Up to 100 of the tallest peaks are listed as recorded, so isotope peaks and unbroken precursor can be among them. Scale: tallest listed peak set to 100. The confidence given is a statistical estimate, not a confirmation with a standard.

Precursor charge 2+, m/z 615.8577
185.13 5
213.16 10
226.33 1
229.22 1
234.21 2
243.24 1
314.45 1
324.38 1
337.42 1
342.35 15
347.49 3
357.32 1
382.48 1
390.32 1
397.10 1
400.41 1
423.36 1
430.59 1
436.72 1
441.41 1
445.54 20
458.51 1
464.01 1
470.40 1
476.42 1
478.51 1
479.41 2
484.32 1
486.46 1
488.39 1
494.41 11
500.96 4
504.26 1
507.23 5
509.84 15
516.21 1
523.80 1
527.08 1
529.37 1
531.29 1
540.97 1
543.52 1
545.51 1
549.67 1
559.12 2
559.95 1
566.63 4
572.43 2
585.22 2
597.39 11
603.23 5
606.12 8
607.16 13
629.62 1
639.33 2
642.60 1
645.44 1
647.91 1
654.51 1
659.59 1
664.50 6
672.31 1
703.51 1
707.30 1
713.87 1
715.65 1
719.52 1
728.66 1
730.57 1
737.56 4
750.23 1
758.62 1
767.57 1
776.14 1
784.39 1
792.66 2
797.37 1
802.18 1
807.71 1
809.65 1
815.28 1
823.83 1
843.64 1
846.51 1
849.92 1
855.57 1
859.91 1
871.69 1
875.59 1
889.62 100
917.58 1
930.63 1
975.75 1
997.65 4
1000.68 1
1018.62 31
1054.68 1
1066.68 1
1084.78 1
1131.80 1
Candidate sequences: {"VLEPQGLFLSK": "99%"}
PTMs: none | Formula: C58H95N13O16 | Error: -0.9 ppm | Intensity explained: 72% | Bonds covered: 7 of 10 | Residues the ladder does not order: P4-Q5, G6-L7, S10-K11
Peak assignments: y8 (889.62), y9 (1018.62), y8²⁺ (445.54), y9²⁺ (509.84), b3 (342.35), precursor-H2O²⁺ (607.16), y4 (494.41), b2 (213.16), y6 (664.50), a2 (185.13), y9-H2O²⁺ (500.96), y10²⁺ (566.63), b9 (997.65), b7 (737.56), y3 (347.49), y2 (234.21)

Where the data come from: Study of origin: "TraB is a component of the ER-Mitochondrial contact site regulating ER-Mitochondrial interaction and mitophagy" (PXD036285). This one is from Arabidopsis thaliana. Experimental condition: material: cell suspension culture; strain: PSB-D. enzyme=trypsin. Measurements were performed with LTQ Orbitrap Velos as the instrument. Fragment masses are of low resolution, good to about 0.5 m/z.